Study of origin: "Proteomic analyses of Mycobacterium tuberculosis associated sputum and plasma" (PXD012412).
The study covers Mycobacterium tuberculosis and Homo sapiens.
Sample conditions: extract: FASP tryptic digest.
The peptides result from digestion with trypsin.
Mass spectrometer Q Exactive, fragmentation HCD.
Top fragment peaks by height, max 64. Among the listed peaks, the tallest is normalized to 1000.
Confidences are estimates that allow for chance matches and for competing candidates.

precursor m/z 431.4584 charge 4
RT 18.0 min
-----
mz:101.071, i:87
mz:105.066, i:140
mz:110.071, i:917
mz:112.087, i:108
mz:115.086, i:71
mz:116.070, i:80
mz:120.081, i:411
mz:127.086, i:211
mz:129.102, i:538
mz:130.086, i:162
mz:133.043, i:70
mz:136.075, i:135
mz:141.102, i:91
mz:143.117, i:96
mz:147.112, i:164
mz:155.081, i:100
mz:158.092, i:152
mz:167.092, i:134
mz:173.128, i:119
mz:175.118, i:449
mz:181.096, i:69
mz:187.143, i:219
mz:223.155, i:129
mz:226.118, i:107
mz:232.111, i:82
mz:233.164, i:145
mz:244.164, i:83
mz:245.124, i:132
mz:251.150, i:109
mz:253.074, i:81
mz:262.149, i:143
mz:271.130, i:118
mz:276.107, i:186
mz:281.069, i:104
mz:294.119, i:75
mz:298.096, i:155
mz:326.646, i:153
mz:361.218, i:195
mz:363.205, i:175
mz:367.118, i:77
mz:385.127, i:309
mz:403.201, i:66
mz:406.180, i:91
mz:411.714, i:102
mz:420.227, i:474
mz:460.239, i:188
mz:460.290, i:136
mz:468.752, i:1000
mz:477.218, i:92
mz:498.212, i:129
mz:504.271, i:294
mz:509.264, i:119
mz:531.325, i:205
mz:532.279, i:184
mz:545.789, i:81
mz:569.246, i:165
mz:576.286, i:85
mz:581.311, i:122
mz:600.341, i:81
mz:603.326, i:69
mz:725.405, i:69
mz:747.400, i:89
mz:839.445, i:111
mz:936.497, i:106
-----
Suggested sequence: SC(+57.02)HLAM(+15.99)APNH(+57.02)AVVSR
Estimated probability: 0.90
Modifications: carbamidomethylation on C2, oxidation on M6 and carbamidomethylation on H10; Error: -2.6 ppm; Residues the ladder does not order: S1-H3
Peak assignments: 110.071 [immonium H], 112.087 [immonium R-NH3], 133.043 [immonium C(cam)], 158.092 [y1-NH3], 175.118 [y1], 223.155 [internal HL-CO], 245.124 [y2-NH3], 251.150 [internal HL], 262.149 [y2], 298.096 [internal C(+57.02)H], 361.218 [y3], 363.205 [y6(2+)], 367.118 [b3-H2O], 385.127 [b3], 403.201 [internal LAM(+15.99)A], 406.180 [internal PNH(+57.02)], 411.714 [y7-NH3(2+)], 420.227 [y7(2+)], 460.239 [y8-NH3(2+)], 460.290 [y4], 468.752 [y8(2+)], 477.218 [internal APNH(+57.02)], 498.212 [b4], 504.271 [y9(2+)], 531.325 [y5], 569.246 [b5], 576.286 [internal PNH(+57.02)AV], 725.405 [y6], 839.445 [y7], 936.497 [y8]